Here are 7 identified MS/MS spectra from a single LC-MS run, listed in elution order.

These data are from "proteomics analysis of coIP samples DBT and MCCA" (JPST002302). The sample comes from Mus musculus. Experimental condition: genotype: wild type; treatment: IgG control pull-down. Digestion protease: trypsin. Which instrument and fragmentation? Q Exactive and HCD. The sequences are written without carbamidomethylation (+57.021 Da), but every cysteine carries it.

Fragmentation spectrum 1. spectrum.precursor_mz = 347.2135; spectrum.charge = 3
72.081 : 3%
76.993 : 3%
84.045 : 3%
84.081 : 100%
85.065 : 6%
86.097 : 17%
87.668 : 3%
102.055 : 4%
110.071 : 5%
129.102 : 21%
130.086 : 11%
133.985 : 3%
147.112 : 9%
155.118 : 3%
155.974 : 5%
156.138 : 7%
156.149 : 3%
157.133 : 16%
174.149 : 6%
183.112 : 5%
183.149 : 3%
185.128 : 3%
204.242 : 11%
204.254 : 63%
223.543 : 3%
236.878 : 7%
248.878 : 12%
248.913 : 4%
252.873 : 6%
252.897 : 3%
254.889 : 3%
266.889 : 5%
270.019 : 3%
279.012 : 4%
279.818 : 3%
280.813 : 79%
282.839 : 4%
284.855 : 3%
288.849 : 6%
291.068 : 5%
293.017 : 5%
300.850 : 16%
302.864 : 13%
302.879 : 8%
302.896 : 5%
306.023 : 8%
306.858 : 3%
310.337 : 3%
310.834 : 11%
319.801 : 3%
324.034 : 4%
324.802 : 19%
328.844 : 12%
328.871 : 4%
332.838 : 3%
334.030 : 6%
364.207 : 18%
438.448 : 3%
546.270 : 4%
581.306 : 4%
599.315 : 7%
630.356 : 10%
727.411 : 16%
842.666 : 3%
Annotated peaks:
84.045 immonium E-H2O
84.081 immonium K-NH3
86.097 immonium L/I
102.055 immonium E
129.102 y(1)-H2O
130.086 y(1)-NH3
147.112 y(1)
183.112 b(2)-NH3
364.207 y(6)++
630.356 y(5)
727.411 y(6)
Assignment: KALPPRTEK
How sure: very likely
Could also be: none close
Monoisotopic mass: 1038.6186 Da | Error: +0.1 ppm | Share of listed intensity explained: 33% | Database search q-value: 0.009 | Neutral mass: 1038.619 Da

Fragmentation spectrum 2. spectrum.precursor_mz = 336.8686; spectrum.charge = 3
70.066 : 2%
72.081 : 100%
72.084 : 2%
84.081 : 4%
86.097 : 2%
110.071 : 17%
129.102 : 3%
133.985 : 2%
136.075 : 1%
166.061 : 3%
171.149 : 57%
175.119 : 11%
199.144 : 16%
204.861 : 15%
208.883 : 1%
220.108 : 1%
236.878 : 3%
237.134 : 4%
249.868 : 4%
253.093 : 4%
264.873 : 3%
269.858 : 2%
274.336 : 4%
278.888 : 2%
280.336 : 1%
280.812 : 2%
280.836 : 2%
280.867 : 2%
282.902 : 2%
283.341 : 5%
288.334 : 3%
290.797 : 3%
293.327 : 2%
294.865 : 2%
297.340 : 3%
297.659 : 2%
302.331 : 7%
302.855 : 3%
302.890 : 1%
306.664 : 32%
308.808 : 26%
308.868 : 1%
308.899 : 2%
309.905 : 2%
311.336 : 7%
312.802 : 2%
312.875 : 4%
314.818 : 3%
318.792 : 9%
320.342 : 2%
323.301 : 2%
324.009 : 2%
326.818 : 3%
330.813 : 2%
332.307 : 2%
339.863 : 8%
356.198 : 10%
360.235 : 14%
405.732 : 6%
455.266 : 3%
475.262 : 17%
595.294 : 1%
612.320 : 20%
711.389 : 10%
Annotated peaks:
72.081 immonium V
84.081 immonium K-NH3
110.071 immonium H
171.149 a(2)
175.119 y(1)
199.144 b(2)
237.134 int VH
253.093 int HD
297.659 y(5)-H2O++
306.664 y(5)++
356.198 y(6)++
360.235 y(3)
405.732 y(7)++
455.266 y(8)++
475.262 y(4)
595.294 y(5)-NH3
612.320 y(5)
711.389 y(6)
Assignment: VVVVHDGKR
How sure: near certain
Could also be: none close
Monoisotopic mass: 1007.5876 Da | Error: -3.6 ppm | Share of listed intensity explained: 66% | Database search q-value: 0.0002 | Neutral mass: 1007.584 Da

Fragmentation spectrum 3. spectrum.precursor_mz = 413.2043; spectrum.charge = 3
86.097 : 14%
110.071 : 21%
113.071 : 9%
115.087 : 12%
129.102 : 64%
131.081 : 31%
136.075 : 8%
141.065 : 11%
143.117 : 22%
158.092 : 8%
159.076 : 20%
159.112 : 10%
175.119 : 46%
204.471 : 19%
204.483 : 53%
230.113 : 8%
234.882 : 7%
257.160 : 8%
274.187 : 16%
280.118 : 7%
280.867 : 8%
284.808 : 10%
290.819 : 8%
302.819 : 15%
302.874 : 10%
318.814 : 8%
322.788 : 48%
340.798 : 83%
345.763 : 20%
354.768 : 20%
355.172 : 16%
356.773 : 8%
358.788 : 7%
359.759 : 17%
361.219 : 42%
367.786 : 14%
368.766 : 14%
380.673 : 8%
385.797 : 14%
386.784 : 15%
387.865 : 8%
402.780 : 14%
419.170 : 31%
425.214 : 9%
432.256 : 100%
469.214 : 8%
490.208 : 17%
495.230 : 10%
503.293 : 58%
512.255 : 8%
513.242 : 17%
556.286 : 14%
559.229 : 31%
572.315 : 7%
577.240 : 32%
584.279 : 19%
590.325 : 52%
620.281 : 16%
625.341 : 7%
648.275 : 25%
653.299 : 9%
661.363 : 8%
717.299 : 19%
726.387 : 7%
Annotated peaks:
158.092 y(1)-NH3
175.119 y(1)
230.113 int ASA
257.160 y(2)-NH3
274.187 y(2)
280.118 b(5)-H2O++
355.172 b(3)-CH4SO
361.219 y(3)
419.170 b(3)
432.256 y(4)
490.208 b(4)
503.293 y(5)
513.242 b(5)-CH4SO
559.229 b(5)-H2O
572.315 y(6)-H2O
577.240 b(5)
584.279 b(6)-CH4SO
590.325 y(6)
620.281 a(6)
648.275 b(6)
661.363 y(7)
717.299 b(7)-H2O
Assignment: RM(+15.99)DASASAASVR
How sure: near certain
Could also be: none close
Monoisotopic mass: 1236.5881 Da | Error: +2.4 ppm | Share of listed intensity explained: 45% | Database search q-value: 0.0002 | Neutral mass: 1236.591 Da

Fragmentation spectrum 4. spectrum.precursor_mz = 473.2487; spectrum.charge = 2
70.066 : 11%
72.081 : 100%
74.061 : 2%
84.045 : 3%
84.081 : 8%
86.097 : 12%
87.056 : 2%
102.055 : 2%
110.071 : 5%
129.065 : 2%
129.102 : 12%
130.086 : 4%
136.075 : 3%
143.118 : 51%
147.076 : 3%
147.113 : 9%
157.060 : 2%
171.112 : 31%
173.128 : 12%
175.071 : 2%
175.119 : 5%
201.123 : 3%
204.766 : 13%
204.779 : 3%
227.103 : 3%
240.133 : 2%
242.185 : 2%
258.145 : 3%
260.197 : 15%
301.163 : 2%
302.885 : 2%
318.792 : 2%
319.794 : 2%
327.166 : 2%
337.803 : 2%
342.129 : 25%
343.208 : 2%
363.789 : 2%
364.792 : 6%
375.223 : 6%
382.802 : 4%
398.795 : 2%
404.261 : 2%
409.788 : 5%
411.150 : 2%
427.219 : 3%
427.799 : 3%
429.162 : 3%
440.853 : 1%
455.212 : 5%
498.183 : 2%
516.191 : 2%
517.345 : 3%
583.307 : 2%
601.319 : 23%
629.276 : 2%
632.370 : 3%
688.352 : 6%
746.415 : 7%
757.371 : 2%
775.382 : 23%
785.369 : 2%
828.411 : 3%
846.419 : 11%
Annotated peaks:
70.066 immonium P
72.081 immonium V
84.045 immonium E-H2O
84.081 immonium K-NH3
86.097 immonium L/I
102.055 immonium E
129.102 y(1)-H2O
130.086 y(1)-NH3
143.118 a(2)
147.076 int SS-CO
147.113 y(1)
157.060 int SS-H2O
171.112 b(2)
175.071 int SS
227.103 int PE
240.133 b(3)-H2O
242.185 y(2)-H2O
258.145 b(3)
260.197 y(2)
301.163 y(5)++
327.166 b(4)-H2O
342.129 int PED
375.223 y(3)
429.162 int SPED
455.212 int PEDL
583.307 y(5)-H2O
601.319 y(5)
688.352 y(6)
757.371 y(7)-H2O
775.382 y(7)
828.411 y(8)-H2O
846.419 y(8)
Assignment: VASSPEDLK
How sure: near certain
Could also be: none close
Monoisotopic mass: 944.4815 Da | Error: +1.4 ppm | Share of listed intensity explained: 78% | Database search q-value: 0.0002 | Neutral mass: 944.483 Da

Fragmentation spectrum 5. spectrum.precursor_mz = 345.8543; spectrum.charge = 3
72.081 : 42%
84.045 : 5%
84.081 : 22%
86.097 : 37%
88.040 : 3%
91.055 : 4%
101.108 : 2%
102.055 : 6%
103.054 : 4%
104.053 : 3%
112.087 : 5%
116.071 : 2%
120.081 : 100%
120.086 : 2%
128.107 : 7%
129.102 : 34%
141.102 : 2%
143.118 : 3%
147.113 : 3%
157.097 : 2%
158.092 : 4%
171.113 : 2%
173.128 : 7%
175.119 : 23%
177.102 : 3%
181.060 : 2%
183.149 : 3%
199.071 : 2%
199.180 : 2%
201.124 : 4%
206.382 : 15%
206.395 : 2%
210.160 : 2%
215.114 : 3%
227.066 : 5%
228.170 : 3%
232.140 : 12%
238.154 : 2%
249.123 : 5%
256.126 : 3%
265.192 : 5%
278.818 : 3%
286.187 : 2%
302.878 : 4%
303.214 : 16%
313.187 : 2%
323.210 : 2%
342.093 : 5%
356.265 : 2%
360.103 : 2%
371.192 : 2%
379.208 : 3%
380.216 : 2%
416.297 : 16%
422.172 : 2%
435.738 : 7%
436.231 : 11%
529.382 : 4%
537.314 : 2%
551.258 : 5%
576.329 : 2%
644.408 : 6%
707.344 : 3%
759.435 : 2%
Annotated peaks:
84.045 immonium E-H2O
84.081 immonium K-NH3
86.097 immonium L/I
88.040 immonium D
101.108 immonium K
102.055 immonium E
112.087 immonium R-NH3
120.081 immonium F
158.092 y(1)-NH3
175.119 y(1)
249.123 a(2)
265.192 y(4)++
286.187 y(2)-NH3
303.214 y(2)
342.093 int EDD-H2O
360.103 int EDD
416.297 y(3)
435.738 y(7)-H2O++
436.231 y(7)-NH3++
529.382 y(4)
644.408 y(5)
759.435 y(6)
Assignment: FEDDLIKR
How sure: near certain
Could also be: none close
Monoisotopic mass: 1034.5397 Da | Error: +1.4 ppm | Share of listed intensity explained: 58% | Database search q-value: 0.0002 | Neutral mass: 1034.541 Da

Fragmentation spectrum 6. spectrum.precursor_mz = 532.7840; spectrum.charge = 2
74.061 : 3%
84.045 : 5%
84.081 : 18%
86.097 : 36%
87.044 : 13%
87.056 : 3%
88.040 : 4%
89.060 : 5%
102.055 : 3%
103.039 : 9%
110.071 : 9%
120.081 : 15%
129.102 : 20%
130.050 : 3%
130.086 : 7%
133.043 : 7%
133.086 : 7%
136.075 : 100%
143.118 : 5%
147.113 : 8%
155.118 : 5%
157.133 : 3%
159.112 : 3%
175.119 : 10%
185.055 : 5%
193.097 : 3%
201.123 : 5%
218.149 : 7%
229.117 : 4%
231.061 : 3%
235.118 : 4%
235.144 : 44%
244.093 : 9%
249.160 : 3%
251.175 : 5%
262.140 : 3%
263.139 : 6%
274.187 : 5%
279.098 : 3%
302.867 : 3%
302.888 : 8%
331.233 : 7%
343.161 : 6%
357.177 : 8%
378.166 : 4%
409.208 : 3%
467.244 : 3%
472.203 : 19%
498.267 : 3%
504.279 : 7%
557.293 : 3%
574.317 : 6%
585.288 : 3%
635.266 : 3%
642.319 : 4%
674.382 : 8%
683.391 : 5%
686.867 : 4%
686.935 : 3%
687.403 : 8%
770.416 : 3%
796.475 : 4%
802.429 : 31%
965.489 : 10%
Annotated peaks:
84.045 immonium E-H2O
84.081 immonium K-NH3
86.097 immonium L/I
87.056 immonium N
88.040 immonium D
102.055 immonium E
129.102 y(1)-H2O
130.086 y(1)-NH3
136.075 immonium Y
147.113 y(1)
201.123 y(2)-NH3
218.149 y(2)
229.117 int DL
235.144 a(2)
244.093 int NE
263.139 b(2)
279.098 int YD
331.233 y(3)
343.161 int DLN
357.177 int LNE
378.166 b(3)
472.203 int DLNE
557.293 y(5)-NH3
574.317 y(5)
687.403 y(6)
802.429 y(7)
965.489 y(8)
Assignment: VYDLNEIAK
How sure: near certain
Could also be: none close
Monoisotopic mass: 1063.5550 Da | Error: -1.4 ppm | Share of listed intensity explained: 67% | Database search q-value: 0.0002 | Neutral mass: 1063.553 Da

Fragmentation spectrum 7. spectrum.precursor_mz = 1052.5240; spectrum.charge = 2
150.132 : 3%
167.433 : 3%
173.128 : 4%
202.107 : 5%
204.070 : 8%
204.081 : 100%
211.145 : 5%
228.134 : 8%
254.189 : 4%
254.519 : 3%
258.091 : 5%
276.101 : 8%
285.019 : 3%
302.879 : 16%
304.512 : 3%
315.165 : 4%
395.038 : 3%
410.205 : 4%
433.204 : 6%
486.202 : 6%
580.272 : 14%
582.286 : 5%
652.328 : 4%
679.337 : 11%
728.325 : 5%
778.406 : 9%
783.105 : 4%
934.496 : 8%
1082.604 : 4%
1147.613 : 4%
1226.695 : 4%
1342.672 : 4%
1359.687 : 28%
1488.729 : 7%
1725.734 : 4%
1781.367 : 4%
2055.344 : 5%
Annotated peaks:
258.091 b(3)-H2O
276.101 b(3)
315.165 int SLN
433.204 y(4)
486.202 b(5)-NH3
580.272 y(5)
582.286 int PDNVGV
679.337 y(6)
728.325 b(7)-NH3
778.406 y(7)
934.496 y(9)
1147.613 y(11)
1342.672 y(13)-NH3
1359.687 y(13)
1488.729 y(14)
Assignment: GMSLNLEPDNVGVVVFGNDK
How sure: very likely
Could also be: none close
Monoisotopic mass: 2103.0307 Da | Error: +1.3 ppm | Share of listed intensity explained: 38% | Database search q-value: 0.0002 | Neutral mass: 2103.033 Da